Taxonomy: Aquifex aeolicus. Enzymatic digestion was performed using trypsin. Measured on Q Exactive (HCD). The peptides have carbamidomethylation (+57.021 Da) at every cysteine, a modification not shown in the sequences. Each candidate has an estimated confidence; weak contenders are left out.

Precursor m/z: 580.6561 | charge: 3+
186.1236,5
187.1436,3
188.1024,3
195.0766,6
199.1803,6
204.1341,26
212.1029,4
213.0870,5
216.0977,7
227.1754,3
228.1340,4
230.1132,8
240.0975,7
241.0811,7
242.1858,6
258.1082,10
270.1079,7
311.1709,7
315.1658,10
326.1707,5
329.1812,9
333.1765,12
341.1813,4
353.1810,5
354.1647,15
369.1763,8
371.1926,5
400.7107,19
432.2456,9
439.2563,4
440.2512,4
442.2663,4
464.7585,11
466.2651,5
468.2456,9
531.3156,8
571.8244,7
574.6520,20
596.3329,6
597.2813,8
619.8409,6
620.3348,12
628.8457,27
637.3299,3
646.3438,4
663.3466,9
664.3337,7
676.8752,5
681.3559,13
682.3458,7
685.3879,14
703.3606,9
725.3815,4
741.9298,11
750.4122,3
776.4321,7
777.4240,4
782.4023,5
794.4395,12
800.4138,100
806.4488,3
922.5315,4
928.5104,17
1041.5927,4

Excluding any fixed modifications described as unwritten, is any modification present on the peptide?
Negative.

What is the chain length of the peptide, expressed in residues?
Length: 16 residues.

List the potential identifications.
QELLNTLKPGDVVEGK, probability 99%

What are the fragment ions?
y2-H2O: 186.1236
int. NT-CO: 188.1024
int. LL-CO: 199.1803
y2: 204.1341
int. NT: 216.0977
int. LL: 227.1754
int. LN: 228.1340
a2: 230.1132
b2-H2O: 240.0975
b2-NH3: 241.0811
int. LK: 242.1858
b2: 258.1082
int. PGD: 270.1079
int. LNT-H2O: 311.1709
y3-H2O: 315.1658
int. LNT: 329.1812
y3: 333.1765
b3-H2O: 353.1810
b3-NH3: 354.1647
int. PGDV: 369.1763
b3: 371.1926
y8++: 400.7107
y4: 432.2456
int. LLNT: 442.2663
y9++: 464.7585
b4-H2O: 466.2651
int. PGDVV: 468.2456
y5: 531.3156
y11++: 571.8244
precursor-H2O+++: 574.6520
y12-H2O++: 619.8409
y12-NH3++: 620.3348
y12++: 628.8457
y6: 646.3438
y13-NH3++: 676.8752
b6-H2O: 681.3559
b6-NH3: 682.3458
y13++: 685.3879
y7: 703.3606
y14++: 741.9298
y8-H2O: 782.4023
b7-H2O: 794.4395
y8: 800.4138
y15++: 806.4488
b8-H2O: 922.5315
y9: 928.5104
y10: 1041.5927

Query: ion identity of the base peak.
Ion: y8. m/z: 800.4138. Corresponds to the last 8 residues (PGDVVEGK), charge 1+.

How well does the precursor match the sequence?
Error 0.0 ppm vs. calculated m/z 580.6561.